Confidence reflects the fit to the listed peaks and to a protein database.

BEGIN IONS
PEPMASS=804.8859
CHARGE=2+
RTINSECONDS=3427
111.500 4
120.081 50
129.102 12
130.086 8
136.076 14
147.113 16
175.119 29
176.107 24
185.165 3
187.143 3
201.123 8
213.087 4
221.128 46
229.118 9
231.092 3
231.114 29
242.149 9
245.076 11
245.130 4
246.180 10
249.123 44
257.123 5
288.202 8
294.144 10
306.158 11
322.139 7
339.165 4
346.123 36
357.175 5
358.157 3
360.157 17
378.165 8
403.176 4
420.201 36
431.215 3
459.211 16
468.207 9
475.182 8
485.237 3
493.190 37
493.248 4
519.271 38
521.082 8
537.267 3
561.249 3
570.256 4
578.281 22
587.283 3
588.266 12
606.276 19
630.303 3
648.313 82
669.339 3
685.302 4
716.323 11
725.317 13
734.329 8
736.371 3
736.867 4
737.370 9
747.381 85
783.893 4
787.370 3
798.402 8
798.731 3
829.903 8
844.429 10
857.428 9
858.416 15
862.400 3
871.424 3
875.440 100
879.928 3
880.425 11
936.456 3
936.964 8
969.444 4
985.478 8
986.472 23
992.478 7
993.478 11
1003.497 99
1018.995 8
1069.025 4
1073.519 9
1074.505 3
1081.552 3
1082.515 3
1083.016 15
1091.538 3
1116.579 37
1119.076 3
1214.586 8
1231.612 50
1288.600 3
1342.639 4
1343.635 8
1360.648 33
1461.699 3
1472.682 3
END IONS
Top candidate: FTEDLQQVEVNMR [0.99]
Modified residues: none
Formula: C68H109N19O24S
Calculated mass: 1607.7614 Da
Error: -2.6 ppm
Intensity explained: 76%
Bond coverage: 12 of 12
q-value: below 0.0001
From protein: Mammalian cell entry related domain protein (Pden_2692, A1B5I5)
Location: 93-105
Organism: Paracoccus denitrificans
Precursor neutral mass: 1607.757 Da
Matched peaks:
120.081 → F immonium
175.119 → y1+
201.123 → DL-CO internal
221.128 → a2+
229.118 → DL internal
231.114 → b2-H2O+
242.149 → LQ internal
245.076 → ED internal
249.123 → b2+
257.123 → QQ internal
306.158 → y2+
346.123 → TED internal
357.175 → DLQ internal
358.157 → EDL internal
360.157 → b3-H2O+
378.165 → b3+
403.176 → y3-NH3+
420.201 → y3+
459.211 → TEDL internal
475.182 → b4-H2O+
485.237 → DLQQ internal
493.190 → b4+
493.248 → y8-H2O++
519.271 → y4+
578.281 → a5+
588.266 → b5-H2O+
606.276 → b5+
630.303 → y5-H2O+
648.313 → y5+
716.323 → b6-H2O+
734.329 → b6+
747.381 → y6+
857.428 → y7-H2O+
858.416 → y7-NH3+
862.400 → b7+
875.440 → y7+
985.478 → y8-H2O+
986.472 → y8-NH3+
1003.497 → y8+
1116.579 → y9+
1214.586 → y10-NH3+
1231.612 → y10+
1342.639 → y11-H2O+
1343.635 → y11-NH3+
1360.648 → y11+
1461.699 → y12+

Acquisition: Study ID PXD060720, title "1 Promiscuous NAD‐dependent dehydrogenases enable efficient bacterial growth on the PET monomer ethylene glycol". Sample organism: Paracoccus denitrificans SD1. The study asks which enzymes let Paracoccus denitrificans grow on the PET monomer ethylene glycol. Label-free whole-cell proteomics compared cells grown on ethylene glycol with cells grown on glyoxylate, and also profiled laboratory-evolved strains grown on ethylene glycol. The sample: material: cells. Proteins were subjected to digestion with trypsin. Mass spectrometer Orbitrap Exploris 480, fragmentation HCD.